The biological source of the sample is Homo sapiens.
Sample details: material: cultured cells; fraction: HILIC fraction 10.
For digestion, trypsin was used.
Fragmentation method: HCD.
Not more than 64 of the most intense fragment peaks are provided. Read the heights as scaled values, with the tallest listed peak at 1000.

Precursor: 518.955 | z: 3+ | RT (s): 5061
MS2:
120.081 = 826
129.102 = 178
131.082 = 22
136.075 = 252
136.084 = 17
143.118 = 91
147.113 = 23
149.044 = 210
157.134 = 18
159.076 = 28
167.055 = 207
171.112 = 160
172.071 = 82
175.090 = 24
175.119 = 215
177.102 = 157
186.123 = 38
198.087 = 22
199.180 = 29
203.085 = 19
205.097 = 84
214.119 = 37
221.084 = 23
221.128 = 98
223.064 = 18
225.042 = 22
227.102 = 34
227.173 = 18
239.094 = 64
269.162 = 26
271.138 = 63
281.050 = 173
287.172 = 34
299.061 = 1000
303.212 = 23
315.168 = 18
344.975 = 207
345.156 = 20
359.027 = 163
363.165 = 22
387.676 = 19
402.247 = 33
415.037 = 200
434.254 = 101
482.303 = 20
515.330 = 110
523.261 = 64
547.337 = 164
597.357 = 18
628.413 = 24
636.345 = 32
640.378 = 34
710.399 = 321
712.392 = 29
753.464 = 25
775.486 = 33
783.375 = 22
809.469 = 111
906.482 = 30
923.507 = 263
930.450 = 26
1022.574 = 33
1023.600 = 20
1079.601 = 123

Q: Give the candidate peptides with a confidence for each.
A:
1) LGFGTGVNVYLMKR | 99%

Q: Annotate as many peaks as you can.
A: F immonium = 120.081, internal GT-CO = 131.082, Y immonium = 136.075, a2 = 143.118, internal GT = 159.076, b2 = 171.112, y1 = 175.119, internal GF-CO = 177.102, internal VN-CO = 186.123, internal GF = 205.097, internal VN = 214.119, internal GVN = 271.138, y2 = 303.212, internal GFGT = 363.165, y3 = 434.254, y4 = 547.337, y5 = 710.399, y6 = 809.469, y7-NH3 = 906.482, y7 = 923.507, y8 = 1022.574, y9 = 1079.601

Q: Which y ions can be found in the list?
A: y1, y2, y3, y4, y5, y6, y7, y8 and y9.

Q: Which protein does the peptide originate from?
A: Lymphokine-activated killer T-cell-originated protein kinase (PBK, Q96KB5), residues 38 to 51.